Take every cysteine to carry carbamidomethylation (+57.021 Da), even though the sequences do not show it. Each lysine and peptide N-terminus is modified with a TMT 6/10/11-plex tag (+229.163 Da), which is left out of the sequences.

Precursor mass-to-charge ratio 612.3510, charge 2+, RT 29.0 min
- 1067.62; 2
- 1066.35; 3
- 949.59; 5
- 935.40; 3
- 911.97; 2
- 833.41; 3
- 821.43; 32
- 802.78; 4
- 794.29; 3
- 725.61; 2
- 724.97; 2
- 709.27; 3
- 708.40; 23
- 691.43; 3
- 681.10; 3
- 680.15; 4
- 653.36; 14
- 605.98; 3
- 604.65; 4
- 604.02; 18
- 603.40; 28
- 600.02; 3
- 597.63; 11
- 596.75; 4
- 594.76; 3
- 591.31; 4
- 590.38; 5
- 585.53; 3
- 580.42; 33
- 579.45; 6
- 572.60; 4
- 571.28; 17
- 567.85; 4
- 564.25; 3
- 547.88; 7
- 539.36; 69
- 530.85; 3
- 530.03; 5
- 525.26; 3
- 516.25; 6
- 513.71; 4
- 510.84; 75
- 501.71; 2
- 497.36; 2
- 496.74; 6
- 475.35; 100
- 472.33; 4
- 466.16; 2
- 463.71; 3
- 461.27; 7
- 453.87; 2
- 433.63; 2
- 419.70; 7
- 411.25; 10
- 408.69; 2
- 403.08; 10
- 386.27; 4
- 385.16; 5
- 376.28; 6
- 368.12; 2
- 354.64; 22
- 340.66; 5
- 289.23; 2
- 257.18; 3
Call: EIVHLQAGQ (confidence 0.50); alternatively EIVHIQAGQ (confidence 0.50)
Neutral mass: 1222.687 Da
Interpreted peaks (first sequence):
403.08,y4
516.25,y5
653.36,y6
472.33,b2
571.28,b3
708.40,b4
354.64,b4++
821.43,b5
411.25,b5++
949.59,b6
475.35,b6++
510.84,b7++
539.36,b8++
257.18,y3-H2O
385.16,y4-H2O
603.40,parent-H2O++
709.27,b4 isotope

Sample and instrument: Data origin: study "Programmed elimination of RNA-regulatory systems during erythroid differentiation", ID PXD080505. Organisms in this study: Homo sapiens and Mus musculus. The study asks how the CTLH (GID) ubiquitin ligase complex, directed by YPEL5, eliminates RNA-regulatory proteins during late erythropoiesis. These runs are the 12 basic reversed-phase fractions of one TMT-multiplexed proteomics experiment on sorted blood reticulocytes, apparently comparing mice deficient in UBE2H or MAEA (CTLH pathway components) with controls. Sample conditions: material: sorted blood reticulocytes; method: TMT multiplexed, SPS-MS3 with FAIMS; fraction: BPRP fraction 12. The enzyme used for digestion was trypsin. Acquired with CID fragmentation. The fragment scans are low resolution (about ±0.5 m/z).